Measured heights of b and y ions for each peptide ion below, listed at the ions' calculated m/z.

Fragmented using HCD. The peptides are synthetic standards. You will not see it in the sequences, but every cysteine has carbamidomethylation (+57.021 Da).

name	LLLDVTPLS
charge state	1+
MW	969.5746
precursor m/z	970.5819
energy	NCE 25
│ m/z │ 相対強度 │ 帰属 │
│ 219.134 │ 2 │ y2 │
│ 227.175 │ 10 │ b2 │
│ 316.187 │ 51 │ y3 │
│ 340.259 │ 6 │ b3 │
│ 417.234 │ 51 │ y4 │
│ 455.286 │ 24 │ b4 │
│ 516.303 │ 3 │ y5 │
│ 554.355 │ 27 │ b5 │
│ 631.330 │ 3 │ y6 │
│ 655.403 │ 100 │ b6 │
│ 744.414 │ 4 │ y7 │
│ 752.455 │ 11 │ b7 │
│ 865.539 │ 16 │ b8 │
END

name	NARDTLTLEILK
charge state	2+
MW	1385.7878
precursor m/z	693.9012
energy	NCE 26
│ m/z │ 相対強度 │ 帰属 │
│ 147.113 │ 37 │ y1 │
│ 260.197 │ 49 │ y2 │
│ 342.188 │ 2 │ b3 │
│ 373.281 │ 23 │ y3 │
│ 443.243 │ 9 │ b8(2+) │
│ 457.215 │ 3 │ b4 │
│ 502.324 │ 8 │ y4 │
│ 507.764 │ 62 │ b9(2+) │
│ 564.306 │ 25 │ b10(2+) │
│ 615.408 │ 3 │ y5 │
│ 620.848 │ 3 │ b11(2+) │
│ 671.347 │ 4 │ b6 │
│ 772.395 │ 10 │ b7 │
│ 885.479 │ 18 │ b8 │
│ 1014.521 │ 100 │ b9 │
│ 1045.614 │ 3 │ y9 │
│ 1127.605 │ 74 │ b10 │
│ 1240.690 │ 54 │ b11 │
END

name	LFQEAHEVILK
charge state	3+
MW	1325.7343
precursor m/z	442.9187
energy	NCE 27
│ m/z │ 相対強度 │ 帰属 │
│ 147.113 │ 51 │ y1 │
│ 260.197 │ 17 │ y2 │
│ 261.160 │ 12 │ b2 │
│ 369.729 │ 8 │ y6(2+) │
│ 405.248 │ 8 │ y7(2+) │
│ 469.769 │ 10 │ y8(2+) │
│ 472.349 │ 6 │ y4 │
│ 533.798 │ 37 │ y9(2+) │
│ 607.332 │ 100 │ y10(2+) │
│ 809.488 │ 9 │ y7 │
│ 938.531 │ 11 │ y8 │
│ 954.468 │ 6 │ b8 │
END

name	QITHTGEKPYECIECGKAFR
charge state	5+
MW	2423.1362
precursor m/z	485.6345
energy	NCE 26
│ m/z │ 相対強度 │ 帰属 │
│ 175.119 │ 7 │ y1 │
│ 240.632 │ 5 │ b4(2+) │
│ 242.150 │ 5 │ b2 │
│ 261.163 │ 2 │ y4(2+) │
│ 289.674 │ 6 │ y5(2+) │
│ 289.810 │ 1 │ y7(3+) │
│ 291.156 │ 1 │ b5(2+) │
│ 322.187 │ 8 │ y2 │
│ 327.504 │ 4 │ y8(3+) │
│ 369.689 │ 51 │ y6(2+) │
│ 380.848 │ 17 │ y9(3+) │
│ 393.224 │ 33 │ y3 │
│ 428.879 │ 2 │ b11(3+) │
│ 434.211 │ 96 │ y7(2+) │
│ 480.257 │ 9 │ b4 │
│ 490.753 │ 100 │ y8(2+) │
│ 510.567 │ 44 │ y12(3+) │
│ 521.319 │ 4 │ y4 │
│ 553.266 │ 13 │ y13(3+) │
│ 570.768 │ 100 │ y9(2+) │
│ 578.341 │ 17 │ y5 │
│ 596.280 │ 8 │ y14(3+) │
│ 615.287 │ 44 │ y15(3+) │
│ 635.289 │ 27 │ y10(2+) │
│ 642.815 │ 13 │ b11(2+) │
│ 648.970 │ 61 │ y16(3+) │
│ 694.656 │ 4 │ y17(3+) │
│ 716.821 │ 7 │ y11(2+) │
│ 738.372 │ 10 │ y6 │
│ 765.347 │ 28 │ y12(2+) │
│ 767.368 │ 3 │ b7 │
│ 867.414 │ 9 │ y7 │
END

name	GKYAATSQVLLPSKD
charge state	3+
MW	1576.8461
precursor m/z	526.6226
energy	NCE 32
│ m/z │ 相対強度 │ 帰属 │
│ 134.045 │ 2 │ y1 │
│ 186.124 │ 8 │ b2 │
│ 223.616 │ 7 │ y4(2+) │
│ 262.140 │ 16 │ y2 │
│ 280.158 │ 4 │ y5(2+) │
│ 296.658 │ 2 │ b6(2+) │
│ 340.174 │ 1 │ b7(2+) │
│ 349.172 │ 11 │ y3 │
│ 404.203 │ 3 │ b8(2+) │
│ 420.224 │ 5 │ b4 │
│ 446.225 │ 100 │ y4 │
│ 453.738 │ 2 │ b9(2+) │
│ 491.261 │ 6 │ b5 │
│ 510.280 │ 1 │ b10(2+) │
│ 544.303 │ 1 │ y10(2+) │
│ 559.309 │ 31 │ y5 │
│ 592.309 │ 6 │ b6 │
│ 672.393 │ 19 │ y6 │
│ 679.341 │ 4 │ b7 │
│ 771.461 │ 7 │ y7 │
│ 807.400 │ 17 │ b8 │
│ 899.520 │ 1 │ y8 │
│ 906.468 │ 13 │ b9 │
│ 986.552 │ 1 │ y9 │
│ 1019.552 │ 6 │ b10 │
END

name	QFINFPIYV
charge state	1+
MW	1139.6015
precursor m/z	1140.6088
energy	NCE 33
│ m/z │ 相対強度 │ 帰属 │
│ 276.134 │ 100 │ b2 │
│ 281.150 │ 70 │ y2 │
│ 389.218 │ 57 │ b3 │
│ 394.234 │ 5 │ y3 │
│ 491.286 │ 58 │ y4 │
│ 503.261 │ 21 │ b4 │
│ 638.355 │ 16 │ y5 │
│ 650.330 │ 8 │ b5 │
│ 747.382 │ 5 │ b6 │
END

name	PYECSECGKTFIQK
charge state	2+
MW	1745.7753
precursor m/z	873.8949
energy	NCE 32
│ m/z │ 相対強度 │ 帰属 │
│ 147.113 │ 27 │ y1 │
│ 261.123 │ 100 │ b2 │
│ 275.171 │ 50 │ y2 │
│ 388.255 │ 30 │ y3 │
│ 390.166 │ 82 │ b3 │
│ 535.324 │ 33 │ y4 │
│ 550.197 │ 28 │ b4 │
│ 636.372 │ 35 │ y5 │
│ 679.316 │ 34 │ y11(2+) │
│ 743.837 │ 33 │ y12(2+) │
│ 766.271 │ 24 │ b6 │
│ 821.488 │ 31 │ y7 │
│ 825.369 │ 18 │ y13(2+) │
│ 981.519 │ 43 │ y8 │
│ 1110.561 │ 17 │ y9 │
│ 1197.593 │ 41 │ y10 │
│ 1357.624 │ 55 │ y11 │
│ 1359.534 │ 20 │ b11 │
│ 1472.618 │ 24 │ b12 │
│ 1486.667 │ 36 │ y12 │
│ 1649.730 │ 19 │ y13 │
END

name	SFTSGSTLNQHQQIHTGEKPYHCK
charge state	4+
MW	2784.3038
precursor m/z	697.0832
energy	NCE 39
│ m/z │ 相対強度 │ 帰属 │
│ 147.113 │ 43 │ y1 │
│ 235.108 │ 72 │ b2 │
│ 307.143 │ 100 │ y2 │
│ 336.155 │ 12 │ b3 │
│ 444.202 │ 53 │ y3 │
│ 560.266 │ 18 │ y9(2+) │
│ 607.266 │ 18 │ y4 │
│ 628.796 │ 17 │ y10(2+) │
│ 704.318 │ 85 │ y5 │
│ 749.367 │ 27 │ y12(2+) │
│ 813.396 │ 32 │ y13(2+) │
│ 832.413 │ 19 │ y6 │
│ 881.926 │ 17 │ y14(2+) │
│ 884.424 │ 14 │ b16(2+) │
│ 1018.477 │ 27 │ y8 │
│ 1119.525 │ 32 │ y9 │
│ 1256.584 │ 26 │ y10 │
END

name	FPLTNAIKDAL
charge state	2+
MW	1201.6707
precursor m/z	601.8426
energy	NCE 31
│ m/z │ 相対強度 │ 帰属 │
│ 132.102 │ 22 │ y1 │
│ 203.139 │ 14 │ y2 │
│ 245.128 │ 70 │ b2 │
│ 318.166 │ 5 │ y3 │
│ 358.213 │ 19 │ b3 │
│ 446.261 │ 67 │ y4 │
│ 459.260 │ 14 │ b4 │
│ 500.777 │ 24 │ b9(2+) │
│ 528.308 │ 100 │ y10(2+) │
│ 536.295 │ 22 │ b10(2+) │
│ 559.345 │ 27 │ y5 │
│ 573.303 │ 6 │ b5 │
│ 630.382 │ 18 │ y6 │
│ 644.340 │ 23 │ b6 │
│ 744.425 │ 35 │ y7 │
│ 757.424 │ 22 │ b7 │
│ 845.473 │ 77 │ y8 │
│ 885.519 │ 4 │ b8 │
│ 958.557 │ 47 │ y9 │
│ 1000.546 │ 7 │ b9 │
│ 1055.609 │ 15 │ y10 │
│ 1071.583 │ 4 │ b10 │
END

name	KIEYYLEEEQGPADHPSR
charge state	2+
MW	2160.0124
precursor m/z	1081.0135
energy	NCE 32
│ m/z │ 相対強度 │ 帰属 │
│ 175.119 │ 7 │ y1 │
│ 242.186 │ 4 │ b2 │
│ 262.151 │ 3 │ y2 │
│ 359.204 │ 37 │ y3 │
│ 371.229 │ 9 │ b3 │
│ 496.263 │ 100 │ y4 │
│ 534.292 │ 8 │ b4 │
│ 611.290 │ 5 │ y5 │
│ 611.776 │ 1 │ y11(2+) │
│ 676.297 │ 1 │ y12(2+) │
│ 682.327 │ 2 │ y6 │
│ 697.356 │ 12 │ b5 │
│ 732.839 │ 2 │ y13(2+) │
│ 779.379 │ 14 │ y7 │
│ 810.440 │ 11 │ b6 │
│ 814.371 │ 3 │ y14(2+) │
│ 836.401 │ 34 │ y8 │
│ 895.903 │ 5 │ y15(2+) │
│ 939.482 │ 8 │ b7 │
│ 960.424 │ 15 │ y16(2+) │
│ 964.460 │ 17 │ y9 │
│ 1016.966 │ 6 │ y17(2+) │
│ 1068.525 │ 9 │ b8 │
│ 1093.502 │ 17 │ y10 │
│ 1197.567 │ 5 │ b9 │
│ 1222.545 │ 24 │ y11 │
│ 1325.626 │ 7 │ b10 │
│ 1351.587 │ 29 │ y12 │
│ 1382.647 │ 4 │ b11 │
│ 1464.671 │ 27 │ y13 │
│ 1550.737 │ 1 │ b13 │
│ 1627.735 │ 18 │ y14 │
│ 1665.764 │ 10 │ b14 │
│ 1790.798 │ 9 │ y15 │
│ 1802.823 │ 6 │ b15 │
│ 1899.876 │ 1 │ b16 │
│ 1919.841 │ 4 │ y16 │
END